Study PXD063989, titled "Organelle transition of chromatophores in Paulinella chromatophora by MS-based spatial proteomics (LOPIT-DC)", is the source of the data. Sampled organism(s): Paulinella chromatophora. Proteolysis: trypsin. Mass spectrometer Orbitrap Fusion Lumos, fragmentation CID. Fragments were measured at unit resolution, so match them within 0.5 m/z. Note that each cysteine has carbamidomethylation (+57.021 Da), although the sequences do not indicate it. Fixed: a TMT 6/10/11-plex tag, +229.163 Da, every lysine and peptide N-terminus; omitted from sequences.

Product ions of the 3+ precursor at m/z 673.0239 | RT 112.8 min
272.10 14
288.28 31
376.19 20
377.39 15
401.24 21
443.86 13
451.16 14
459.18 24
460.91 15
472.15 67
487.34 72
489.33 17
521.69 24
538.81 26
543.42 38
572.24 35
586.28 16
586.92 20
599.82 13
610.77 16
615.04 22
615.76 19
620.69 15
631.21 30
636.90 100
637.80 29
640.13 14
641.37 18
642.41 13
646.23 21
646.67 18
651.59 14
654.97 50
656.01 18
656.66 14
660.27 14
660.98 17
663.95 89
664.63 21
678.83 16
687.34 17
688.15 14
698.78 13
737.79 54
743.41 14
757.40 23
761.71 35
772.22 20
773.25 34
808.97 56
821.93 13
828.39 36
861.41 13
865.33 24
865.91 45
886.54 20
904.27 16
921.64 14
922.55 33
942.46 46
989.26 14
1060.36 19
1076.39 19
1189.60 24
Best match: ENWLNSSEADVAALIR - 99%
Modifications: only the fixed ones | Formula: C85[13C]4H142N23[15N]O29 | Precursor mass error: +1.0 ppm | Source protein: Phycobilisome linker polypeptide (cpcC, B1X535) | Location: 21-36
Marked peaks:
272.10 14 unknown
288.28 31 y2
376.19 20 unknown
377.39 15 unknown
401.24 21 y3
443.86 13 unknown
451.16 14 unknown
459.18 24 unknown
460.91 15 unknown
472.15 67 y4
487.34 72 unknown
489.33 17 unknown
521.69 24 unknown
538.81 26 unknown
543.42 38 y5
572.24 35 unknown
586.28 16 b8-H2O++
586.92 20 unknown
599.82 13 unknown
610.77 16 unknown
615.04 22 unknown
615.76 19 unknown
620.69 15 unknown
631.21 30 a3 or b9++
636.90 100 unknown
637.80 29 unknown
640.13 14 unknown
641.37 18 b3-H2O
642.41 13 unknown
646.23 21 unknown
646.67 18 unknown
651.59 14 unknown
654.97 50 unknown
656.01 18 unknown
656.66 14 unknown
660.27 14 unknown
660.98 17 unknown
663.95 89 unknown
664.63 21 unknown
678.83 16 unknown
687.34 17 unknown
688.15 14 unknown
698.78 13 unknown
737.79 54 b11++
743.41 14 unknown
757.40 23 y7
761.71 35 unknown
772.22 20 unknown
773.25 34 y14++ or b12++
808.97 56 b13++
821.93 13 unknown
828.39 36 y8
861.41 13 unknown
865.33 24 unknown
865.91 45 b14++
886.54 20 b5
904.27 16 unknown
921.64 14 unknown
922.55 33 unknown
942.46 46 unknown
989.26 14 unknown
1060.36 19 b7
1076.39 19 unknown
1189.60 24 b8